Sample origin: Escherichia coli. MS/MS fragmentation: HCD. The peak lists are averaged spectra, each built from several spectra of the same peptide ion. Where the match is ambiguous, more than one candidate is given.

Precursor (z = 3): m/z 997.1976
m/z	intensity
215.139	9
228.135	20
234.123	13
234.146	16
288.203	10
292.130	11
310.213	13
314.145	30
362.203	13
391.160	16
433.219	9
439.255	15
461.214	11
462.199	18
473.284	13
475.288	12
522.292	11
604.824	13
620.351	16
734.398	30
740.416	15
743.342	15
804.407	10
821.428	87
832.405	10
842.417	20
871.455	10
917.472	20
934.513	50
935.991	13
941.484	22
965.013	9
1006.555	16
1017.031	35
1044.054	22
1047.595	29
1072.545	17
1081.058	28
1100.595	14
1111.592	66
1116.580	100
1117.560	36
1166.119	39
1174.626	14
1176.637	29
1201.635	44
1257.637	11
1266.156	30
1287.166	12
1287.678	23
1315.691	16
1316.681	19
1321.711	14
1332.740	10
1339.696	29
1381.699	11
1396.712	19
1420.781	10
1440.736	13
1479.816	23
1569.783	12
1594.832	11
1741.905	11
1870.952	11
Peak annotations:
- 288.203: y2 +LR
- 473.284: y4 +NA
- 620.351: y5 +F
- 734.398: y6 +N
- 821.428: y7 +S
- 934.513: y8 +L
- 1047.595: y9 +L
- 1176.637: y10 +E
- 1339.696: y11 +Y
- 1440.736: y12 +T
- 1569.783: y13 +E
- 228.135: b2 +IN
- 743.342: b7
- 842.417: b8 +V
- 941.484: b9 +V
- 1111.592: b11 +GL
- 604.824: b12(2+) +P
- 1321.711: b13 +L
- 1420.781: b14 +V
- 804.407: y7-17
- 917.472: y8-17
- 310.213: internal PLV
- 439.255: internal PLVE
Best match: INGSYHAVVGLPLVETYELLSNFNALR (confidence 99%)
Modifications: none
Monoisotopic mass: 2988.5709 Da